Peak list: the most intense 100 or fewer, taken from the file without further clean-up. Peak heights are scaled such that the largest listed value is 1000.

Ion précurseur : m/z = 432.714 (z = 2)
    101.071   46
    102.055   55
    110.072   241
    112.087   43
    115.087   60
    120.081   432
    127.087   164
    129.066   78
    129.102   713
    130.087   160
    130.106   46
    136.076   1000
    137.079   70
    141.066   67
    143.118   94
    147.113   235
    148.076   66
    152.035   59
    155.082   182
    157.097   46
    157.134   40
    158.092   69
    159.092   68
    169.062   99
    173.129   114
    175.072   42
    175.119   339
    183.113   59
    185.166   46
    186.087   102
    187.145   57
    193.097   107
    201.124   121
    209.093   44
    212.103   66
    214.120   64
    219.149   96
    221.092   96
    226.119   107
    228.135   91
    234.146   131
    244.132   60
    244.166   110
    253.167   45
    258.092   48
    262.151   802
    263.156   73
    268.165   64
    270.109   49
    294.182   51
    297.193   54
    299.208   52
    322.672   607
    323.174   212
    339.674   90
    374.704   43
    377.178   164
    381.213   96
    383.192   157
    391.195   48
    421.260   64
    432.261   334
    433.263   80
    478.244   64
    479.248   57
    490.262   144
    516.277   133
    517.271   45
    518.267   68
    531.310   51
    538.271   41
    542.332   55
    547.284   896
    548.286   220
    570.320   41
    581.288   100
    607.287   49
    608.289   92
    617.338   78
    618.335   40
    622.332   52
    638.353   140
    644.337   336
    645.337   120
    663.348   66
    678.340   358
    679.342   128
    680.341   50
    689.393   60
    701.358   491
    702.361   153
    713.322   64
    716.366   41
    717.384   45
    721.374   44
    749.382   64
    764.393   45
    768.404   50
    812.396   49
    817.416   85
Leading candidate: YGPGLDSR
Match probability: 99%
Mods: none
Bonds covered: 7 of 7
Neutral mass: 863.413 Da
Marked peaks:
ion	m/z
imm R-17	112.087
int(GP-28)	127.087
imm Y	136.076
imm Y M+1	137.079
int(GP)	155.082
y1-17	158.092
y1	175.119
a2	193.097
int(GPG)	212.103
b2	221.092
y2	262.151
y2 M+1	263.156
int(PGL)	268.165
y6(2+)	322.672
y6(2+) M+1	323.174
y3	377.178
int(PGLD)	383.192
y4	490.262
y5	547.284
y5 M+1	548.286
y6	644.337
y6 M+1	645.337
y7	701.358
y7 M+1	702.361

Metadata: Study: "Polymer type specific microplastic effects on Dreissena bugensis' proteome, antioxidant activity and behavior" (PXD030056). Source organism: Dreissena rostriformis bugensis. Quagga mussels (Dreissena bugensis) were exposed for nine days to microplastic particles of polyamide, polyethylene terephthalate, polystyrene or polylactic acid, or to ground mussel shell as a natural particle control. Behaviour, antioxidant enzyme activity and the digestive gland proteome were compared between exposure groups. Sample conditions: material: digestive gland. Protease: trypsin. These spectra were measured on Q Exactive HF-X.